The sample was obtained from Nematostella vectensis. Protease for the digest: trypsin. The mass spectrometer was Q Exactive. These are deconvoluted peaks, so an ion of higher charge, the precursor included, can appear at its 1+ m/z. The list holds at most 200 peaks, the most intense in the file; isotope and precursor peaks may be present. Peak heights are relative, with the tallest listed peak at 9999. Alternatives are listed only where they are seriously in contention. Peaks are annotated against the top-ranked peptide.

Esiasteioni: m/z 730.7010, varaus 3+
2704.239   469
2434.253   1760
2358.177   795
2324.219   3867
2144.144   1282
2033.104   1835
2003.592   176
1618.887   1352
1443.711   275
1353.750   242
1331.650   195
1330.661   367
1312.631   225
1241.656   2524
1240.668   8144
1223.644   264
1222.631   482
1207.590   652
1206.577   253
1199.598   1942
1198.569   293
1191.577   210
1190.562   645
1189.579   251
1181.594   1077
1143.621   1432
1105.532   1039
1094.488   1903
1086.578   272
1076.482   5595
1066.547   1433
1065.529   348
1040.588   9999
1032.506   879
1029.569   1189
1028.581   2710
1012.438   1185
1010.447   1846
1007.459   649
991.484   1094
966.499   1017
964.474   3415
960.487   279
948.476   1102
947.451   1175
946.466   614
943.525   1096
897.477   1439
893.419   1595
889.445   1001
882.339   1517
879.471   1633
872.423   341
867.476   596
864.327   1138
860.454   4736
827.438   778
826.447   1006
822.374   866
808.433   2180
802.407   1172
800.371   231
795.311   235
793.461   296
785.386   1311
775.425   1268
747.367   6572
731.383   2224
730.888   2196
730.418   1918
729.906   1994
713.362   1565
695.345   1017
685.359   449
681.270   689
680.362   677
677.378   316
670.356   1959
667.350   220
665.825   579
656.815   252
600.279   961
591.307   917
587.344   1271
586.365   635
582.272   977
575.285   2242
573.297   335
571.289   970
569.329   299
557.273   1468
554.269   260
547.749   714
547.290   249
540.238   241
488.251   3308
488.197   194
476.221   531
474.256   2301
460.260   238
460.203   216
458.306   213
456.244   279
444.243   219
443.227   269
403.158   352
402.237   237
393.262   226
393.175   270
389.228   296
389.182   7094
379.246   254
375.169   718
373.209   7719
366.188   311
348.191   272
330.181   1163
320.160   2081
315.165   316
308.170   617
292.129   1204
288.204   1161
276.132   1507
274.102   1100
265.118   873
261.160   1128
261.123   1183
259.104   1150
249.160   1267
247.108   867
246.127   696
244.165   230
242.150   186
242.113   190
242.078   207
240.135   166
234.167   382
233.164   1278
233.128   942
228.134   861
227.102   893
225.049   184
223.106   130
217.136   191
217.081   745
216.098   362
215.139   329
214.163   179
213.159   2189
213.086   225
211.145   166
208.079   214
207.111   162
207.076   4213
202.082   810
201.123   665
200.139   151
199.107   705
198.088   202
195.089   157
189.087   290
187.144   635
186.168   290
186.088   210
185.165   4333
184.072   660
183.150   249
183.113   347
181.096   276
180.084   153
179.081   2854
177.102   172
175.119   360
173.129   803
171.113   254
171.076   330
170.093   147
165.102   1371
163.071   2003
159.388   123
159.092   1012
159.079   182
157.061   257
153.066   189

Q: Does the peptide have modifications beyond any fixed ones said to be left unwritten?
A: Yes. On the peptide: carbamidomethylation on C14.

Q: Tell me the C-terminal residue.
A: Lysine, symbol K.

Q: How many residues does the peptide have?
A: 19 residues in total.

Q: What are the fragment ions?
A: y3 = 373.21; y4 = 474.26; y5 = 587.34; y6 = 747.37; y7 = 860.45; y8 = 991.48; y9 = 1105.53; y10 = 1206.58; b5 = 600.28; b6 = 713.36; b7 = 826.45; b8 = 897.48; b11 = 1199.60; b12 = 1330.66; b12(2+) = 665.83; b13 = 1443.71; y4-H2O = 456.24; y5-H2O = 569.33; y10-NH3 = 1189.58; b5-H2O = 582.27; b6-H2O = 695.35; b7-H2O = 808.43; b8-H2O = 879.47; b9-H2O = 966.50; b11-H2O = 1181.59; b11-H2O(2+) = 591.31; b12-H2O = 1312.63; b12-H2O(2+) = 656.82; a2 = 265.12; internal-LGH = 308.17; internal-C(+57.02)LT = 375.17; internal-LC(+57.02)LT = 488.25

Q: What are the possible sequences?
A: EYLGHLIASTNMLC(+57.02)LTPEK (99%)

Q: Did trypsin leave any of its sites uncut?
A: None.

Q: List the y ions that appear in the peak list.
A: y3, y4, y5, y6, y7, y8, y9 and y10.

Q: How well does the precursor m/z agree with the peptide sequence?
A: The calculated m/z comes out at 730.7026, for an error of -2.2 ppm.

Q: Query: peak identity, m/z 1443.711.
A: m/z 1443.711, ion b13, the first 13 residues (EYLGHLIASTNML), charge 1+.